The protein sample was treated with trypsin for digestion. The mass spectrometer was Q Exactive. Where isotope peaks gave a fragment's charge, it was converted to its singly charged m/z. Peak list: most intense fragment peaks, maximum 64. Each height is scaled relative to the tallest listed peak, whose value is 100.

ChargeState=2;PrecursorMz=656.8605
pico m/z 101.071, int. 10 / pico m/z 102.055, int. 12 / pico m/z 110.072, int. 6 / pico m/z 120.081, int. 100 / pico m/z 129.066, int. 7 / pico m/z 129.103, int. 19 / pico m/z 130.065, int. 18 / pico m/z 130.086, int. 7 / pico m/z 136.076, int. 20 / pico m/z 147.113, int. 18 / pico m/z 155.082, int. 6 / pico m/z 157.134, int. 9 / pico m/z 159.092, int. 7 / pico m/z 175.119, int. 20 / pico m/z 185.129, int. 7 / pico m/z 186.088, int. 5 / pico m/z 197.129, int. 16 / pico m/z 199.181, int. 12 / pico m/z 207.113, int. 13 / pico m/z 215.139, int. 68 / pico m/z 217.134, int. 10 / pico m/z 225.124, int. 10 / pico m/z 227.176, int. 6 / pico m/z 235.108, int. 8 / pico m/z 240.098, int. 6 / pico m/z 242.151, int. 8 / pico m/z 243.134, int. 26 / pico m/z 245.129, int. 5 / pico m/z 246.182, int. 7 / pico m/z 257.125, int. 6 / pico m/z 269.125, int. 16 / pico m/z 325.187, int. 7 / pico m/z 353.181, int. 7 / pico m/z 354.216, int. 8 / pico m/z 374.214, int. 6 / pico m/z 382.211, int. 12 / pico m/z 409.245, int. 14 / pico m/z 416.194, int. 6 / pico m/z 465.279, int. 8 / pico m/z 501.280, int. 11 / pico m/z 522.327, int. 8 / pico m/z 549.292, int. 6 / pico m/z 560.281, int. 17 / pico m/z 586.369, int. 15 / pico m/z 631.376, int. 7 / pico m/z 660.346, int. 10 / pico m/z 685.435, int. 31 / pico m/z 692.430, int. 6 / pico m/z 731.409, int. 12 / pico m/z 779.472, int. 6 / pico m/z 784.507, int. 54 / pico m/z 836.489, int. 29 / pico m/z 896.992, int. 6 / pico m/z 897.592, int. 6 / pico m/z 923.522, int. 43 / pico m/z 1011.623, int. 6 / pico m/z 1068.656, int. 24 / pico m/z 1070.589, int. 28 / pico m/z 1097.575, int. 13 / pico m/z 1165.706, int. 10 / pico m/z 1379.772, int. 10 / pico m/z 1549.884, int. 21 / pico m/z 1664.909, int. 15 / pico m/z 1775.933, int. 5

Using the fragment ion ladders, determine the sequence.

At charge 2+, a precursor m/z of 656.8605 gives a neutral mass of 1311.706 Da.

For the y series, read from the C-terminus and start from water plus a proton (19.018):
y1 147.113: +128.095 = K
y2 246.182: +99.069 = V
y3 409.245: +163.063 = Y
y4 522.327: +113.082 = L/I
y6 692.430: +170.103 = perhaps A + V, or G + L/I (order unknown)
y7 779.472: +87.042 = S
y8 836.489: +57.017 = G
y9 923.522: +87.033 = S
y10 1070.589: +147.067 = F
The last y ion falls 242.12 short of MH+, which corresponds to perhaps E + L/I, or K + N (order unknown)

Partial sequence: (242.12 Da)FSGS(170.103 Da)LYVK. Mass does not tell L from I, so L stands for either.

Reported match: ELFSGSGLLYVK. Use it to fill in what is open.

The gap of 242.12 is EL, calculated 242.127.
The gap of 170.103 is GL, calculated 170.106.
Total: 1311.707 Da calculated, 1311.706 Da from the precursor.

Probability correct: 0.99
Peaks accounted for: 147.11 (y1 +K), 246.18 (y2 +V), 409.25 (y3 +Y), 522.33 (y4 +L), 692.43 (y6 +GL), 779.47 (y7 +S), 836.49 (y8 +G), 923.52 (y9 +S), 1070.59 (y10 +F), 243.13 (b2 +EL), 129.10 (y1-H2O), 130.09 (y1-NH3), 225.12 (b2-H2O), 102.06 (a1), 215.14 (a2), 199.18 (int(LL-CO)), 207.11 (int(FS-CO)), 227.18 (int(LL)), 235.11 (int(FS)), 120.08 (imm. F), 136.08 (imm. Y)